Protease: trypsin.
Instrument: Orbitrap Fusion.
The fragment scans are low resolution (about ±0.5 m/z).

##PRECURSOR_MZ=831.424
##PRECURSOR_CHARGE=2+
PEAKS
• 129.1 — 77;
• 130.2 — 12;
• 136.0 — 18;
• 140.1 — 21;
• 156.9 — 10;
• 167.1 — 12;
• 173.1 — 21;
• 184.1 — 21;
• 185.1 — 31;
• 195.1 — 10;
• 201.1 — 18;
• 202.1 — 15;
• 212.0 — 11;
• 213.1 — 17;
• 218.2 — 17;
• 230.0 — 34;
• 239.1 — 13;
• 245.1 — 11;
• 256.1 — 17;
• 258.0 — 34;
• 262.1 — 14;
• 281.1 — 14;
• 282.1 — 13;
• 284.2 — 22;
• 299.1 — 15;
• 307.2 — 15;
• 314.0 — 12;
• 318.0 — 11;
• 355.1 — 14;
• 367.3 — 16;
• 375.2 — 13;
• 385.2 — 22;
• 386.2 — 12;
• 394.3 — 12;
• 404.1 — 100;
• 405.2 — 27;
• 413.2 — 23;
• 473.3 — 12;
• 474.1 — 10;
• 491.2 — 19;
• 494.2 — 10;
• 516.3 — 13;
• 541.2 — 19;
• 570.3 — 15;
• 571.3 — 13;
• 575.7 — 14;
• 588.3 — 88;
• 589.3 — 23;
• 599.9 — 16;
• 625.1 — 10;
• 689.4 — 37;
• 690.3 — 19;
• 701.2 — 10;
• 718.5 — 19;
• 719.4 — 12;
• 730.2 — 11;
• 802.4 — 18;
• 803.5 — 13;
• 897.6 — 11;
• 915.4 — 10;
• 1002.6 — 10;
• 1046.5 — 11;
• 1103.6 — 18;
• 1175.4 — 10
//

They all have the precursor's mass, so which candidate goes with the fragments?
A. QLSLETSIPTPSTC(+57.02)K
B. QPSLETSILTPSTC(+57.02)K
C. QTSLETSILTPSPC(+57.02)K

C. Matched fragment ions of the b and y series: 2 for A, 3 for B and 10 for C.

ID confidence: 99%
Peak labels: 129.1 y(1)-H2O+, 212.0 b(2)-H2O+, 213.1 b(2)-NH3+, 230.0 b(2)+, 299.1 b(3)-H2O+, 307.2 y(2)+, 404.1 y(3)+, 405.2 y(3)+ 13C, 413.2 b(4)-NH3+, 491.2 y(4)+, 541.2 b(5)-H2O+, 588.3 y(5)+, 589.3 y(5)+ 13C, 689.4 y(6)+, 690.3 y(6)+ 13C, 730.2 b(7)-NH3+, 802.4 y(7)+, 915.4 y(8)+, 1002.6 y(9)+, 1046.5 a(10)+, 1103.6 y(10)+